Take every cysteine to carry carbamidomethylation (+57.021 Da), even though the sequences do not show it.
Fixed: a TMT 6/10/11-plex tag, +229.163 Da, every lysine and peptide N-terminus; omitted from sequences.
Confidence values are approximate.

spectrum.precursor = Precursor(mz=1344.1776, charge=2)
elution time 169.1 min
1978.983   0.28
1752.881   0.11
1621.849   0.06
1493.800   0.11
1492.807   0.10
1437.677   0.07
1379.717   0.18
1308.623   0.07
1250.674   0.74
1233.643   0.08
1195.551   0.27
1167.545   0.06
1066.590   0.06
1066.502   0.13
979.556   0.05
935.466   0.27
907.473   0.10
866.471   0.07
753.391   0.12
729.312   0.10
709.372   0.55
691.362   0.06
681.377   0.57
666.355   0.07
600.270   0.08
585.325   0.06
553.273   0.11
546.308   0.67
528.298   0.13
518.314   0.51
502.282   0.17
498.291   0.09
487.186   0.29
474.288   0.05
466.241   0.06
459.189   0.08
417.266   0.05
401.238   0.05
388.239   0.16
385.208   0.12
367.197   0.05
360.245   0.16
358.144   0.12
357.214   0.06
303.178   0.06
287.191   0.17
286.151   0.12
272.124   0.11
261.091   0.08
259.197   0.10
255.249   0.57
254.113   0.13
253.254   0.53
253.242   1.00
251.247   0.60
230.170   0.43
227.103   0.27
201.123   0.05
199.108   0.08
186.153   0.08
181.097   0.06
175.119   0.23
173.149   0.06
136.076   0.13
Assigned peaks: imm Y (136.076); y1 (175.119); internal PE-CO (199.108); internal SL (201.123); internal PE (227.103); whole tag (230.170); internal PSS-H2O (254.113); a1 (259.197); internal EM (261.091); internal PSS (272.124); y2-NH3 (286.151); b1 (287.191); y2 (303.178); internal PEM (358.144); a2 (360.245); internal PSSL (385.208); b2 (388.239); internal SSLL (401.238); a3 (417.266); y3 (466.241); internal PEME (487.186); internal PSSLL (498.291); a4 (518.314); b4-H2O (528.298); b4 (546.308); y4 (553.273); internal PSSLLS (585.325); internal PEMEI (600.270); y5 (666.355); a5 (681.377); b5-H2O (691.362); b5 (709.372); internal PEMEIE (729.312); y6 (753.391); y7 (866.471); a7 (907.473); b7 (935.466); y8 (979.556); b8 (1066.502); y9 (1066.590); b9 (1195.551); y11-NH3 (1233.643); y11 (1250.674); b10 (1308.623); y12 (1379.717); b11 (1437.677); y13 (1492.807); y13 iso1 (1493.800); y14 (1621.849); y15 (1752.881); y17 (1978.983)
Proposed peptides:
1) GTGTYPEMEIEPSSLLSLSYQR | 0.99
Mods: only the fixed ones | Formula: C115[13C]4H188N27[15N]O40S | Precursor mass error: +1.6 ppm | Intensity explained: 72% | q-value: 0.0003 | Source protein: Vitellogenin (MGAL_10B083961, A0A8B6F3S5) | Protein positions: 1277-1298 | Organism: Mytilus galloprovincialis | Measured neutral mass: 2686.341 Da

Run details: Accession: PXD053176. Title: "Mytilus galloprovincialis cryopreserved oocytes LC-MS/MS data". Sample: Mytilus galloprovincialis. The sample: material: oocytes; multiplexed conditions: seawater control, DMSO 1.5 M, ethylene glycol 1.5 M, each cryoprotectant with flash freezing or monitored slow freezing; fraction: 4. Protease: trypsin. Acquisition was done on LTQ Orbitrap Elite.